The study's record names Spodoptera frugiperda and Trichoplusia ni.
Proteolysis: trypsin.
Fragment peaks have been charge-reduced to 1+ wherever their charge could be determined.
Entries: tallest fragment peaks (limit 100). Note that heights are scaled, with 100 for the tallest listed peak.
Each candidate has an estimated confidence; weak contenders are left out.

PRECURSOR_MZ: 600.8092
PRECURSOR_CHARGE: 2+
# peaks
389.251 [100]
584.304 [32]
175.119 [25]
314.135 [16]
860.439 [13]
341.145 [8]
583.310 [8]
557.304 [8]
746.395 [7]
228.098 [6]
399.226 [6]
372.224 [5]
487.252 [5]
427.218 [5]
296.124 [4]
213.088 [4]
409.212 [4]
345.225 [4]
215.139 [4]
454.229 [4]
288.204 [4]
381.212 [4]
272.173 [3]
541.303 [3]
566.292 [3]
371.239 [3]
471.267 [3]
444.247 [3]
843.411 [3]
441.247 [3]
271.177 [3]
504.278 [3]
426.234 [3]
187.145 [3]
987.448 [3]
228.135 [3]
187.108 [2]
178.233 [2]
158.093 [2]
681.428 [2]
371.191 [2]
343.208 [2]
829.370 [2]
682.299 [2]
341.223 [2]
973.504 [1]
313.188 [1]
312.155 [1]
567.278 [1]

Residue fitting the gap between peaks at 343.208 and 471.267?
Subtraction gives 128.059, which matches the residue mass of glutamine (Q) (128.059).

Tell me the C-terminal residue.
R (arginine).

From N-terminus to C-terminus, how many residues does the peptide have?
Residues: 10.

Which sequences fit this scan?
[Acetyl]-ANLNFQQAPR 0.99

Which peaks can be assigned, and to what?
| m/z | ion |
|---|---|
| 158.093 | y1-NH3+ |
| 175.119 | y1+ |
| 228.098 | b2+ |
| 272.173 | y2+ |
| 313.188 | a3+ |
| 343.208 | y3+ |
| 471.267 | y4+ |
| 746.395 | y6+ |
| 843.411 | y7-NH3+ |
| 860.439 | y7+ |